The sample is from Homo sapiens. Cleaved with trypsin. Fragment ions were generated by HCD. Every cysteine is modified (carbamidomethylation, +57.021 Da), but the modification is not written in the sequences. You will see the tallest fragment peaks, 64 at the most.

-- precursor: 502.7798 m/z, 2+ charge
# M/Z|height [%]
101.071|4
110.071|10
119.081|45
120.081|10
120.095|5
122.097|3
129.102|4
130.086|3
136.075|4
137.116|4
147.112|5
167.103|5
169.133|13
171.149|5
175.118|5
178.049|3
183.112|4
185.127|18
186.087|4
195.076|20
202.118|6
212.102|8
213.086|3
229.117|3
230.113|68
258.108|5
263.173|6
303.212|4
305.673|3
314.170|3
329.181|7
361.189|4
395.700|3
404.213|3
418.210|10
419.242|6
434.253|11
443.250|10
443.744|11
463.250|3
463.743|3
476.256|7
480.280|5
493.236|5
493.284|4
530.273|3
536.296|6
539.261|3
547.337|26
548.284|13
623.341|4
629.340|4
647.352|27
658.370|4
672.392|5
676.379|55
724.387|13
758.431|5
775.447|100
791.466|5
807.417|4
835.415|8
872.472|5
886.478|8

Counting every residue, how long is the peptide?
Its length is 8 residues.

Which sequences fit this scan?
1. TQVELMRK, very strong

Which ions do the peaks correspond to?
101.071	imm(Q)
129.102	y1-H2O+
130.086	y1-NH3+
147.112	y1+
202.118	a2+
212.102	b2-H2O+
213.086	b2-NH3+
229.117	VE internal
230.113	b2+
303.212	y2+
329.181	b3+
434.253	y3+
443.250	y7-H2O++
443.744	y7-NH3++
530.273	ELMR internal
547.337	y4+
658.370	y5-H2O+
676.379	y5+
775.447	y6+
886.478	y7-NH3+

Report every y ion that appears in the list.
y1, y2, y3, y4, y5 and y6.